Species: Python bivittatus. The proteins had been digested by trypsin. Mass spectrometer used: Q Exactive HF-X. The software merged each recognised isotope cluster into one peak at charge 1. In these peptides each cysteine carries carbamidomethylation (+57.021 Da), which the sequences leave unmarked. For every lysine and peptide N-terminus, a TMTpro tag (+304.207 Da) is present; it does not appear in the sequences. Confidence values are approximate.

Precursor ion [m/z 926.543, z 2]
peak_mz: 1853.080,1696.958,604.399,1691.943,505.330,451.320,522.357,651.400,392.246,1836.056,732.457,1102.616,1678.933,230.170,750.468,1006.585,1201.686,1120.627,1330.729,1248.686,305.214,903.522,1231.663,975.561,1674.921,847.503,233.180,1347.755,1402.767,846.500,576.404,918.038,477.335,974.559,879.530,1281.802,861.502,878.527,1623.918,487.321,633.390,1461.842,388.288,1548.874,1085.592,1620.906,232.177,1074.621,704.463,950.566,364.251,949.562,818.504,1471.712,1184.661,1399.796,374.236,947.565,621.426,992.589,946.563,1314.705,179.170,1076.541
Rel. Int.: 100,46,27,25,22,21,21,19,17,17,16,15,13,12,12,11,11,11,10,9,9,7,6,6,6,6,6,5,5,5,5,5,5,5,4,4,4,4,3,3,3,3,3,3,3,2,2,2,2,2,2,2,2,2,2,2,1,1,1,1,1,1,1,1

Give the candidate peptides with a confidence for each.
SLVQNGAQVEAK (99%)

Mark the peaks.
451.32: y1 | 522.36: y2 | 651.40: y3 | 750.47: y4 | 878.53: y5 | 949.56: y6 | 1006.59: y7 | 1120.63: y8 | 1248.69: y9 | 1347.76: y10 | 392.25: b1 | 505.33: b2 | 604.40: b3 | 732.46: b4 | 846.50: b5 | 903.52: b6 | 974.56: b7 | 1102.62: b8 | 1201.69: b9 | 1330.73: b10 | 633.39: y3-H2O | 861.50: y5-NH3 | 1231.66: y9-NH3 | 487.32: b2-H2O | 1085.59: b8-NH3 | 1184.66: b9-NH3 | 364.25: a1 | 477.34: a2 | 576.40: a3 | 704.46: a4 | 818.50: a5 | 946.56: a7 | 1074.62: a8 | 305.21: whole tag | 947.57: a7 isotope | 950.57: y6 isotope

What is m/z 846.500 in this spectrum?
m/z 846.500: b5, the first 5 residues (SLVQN), charge 1+.

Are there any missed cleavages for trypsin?
None.

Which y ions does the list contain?
y1, y2, y3, y4, y5, y6, y7, y8, y9 and y10.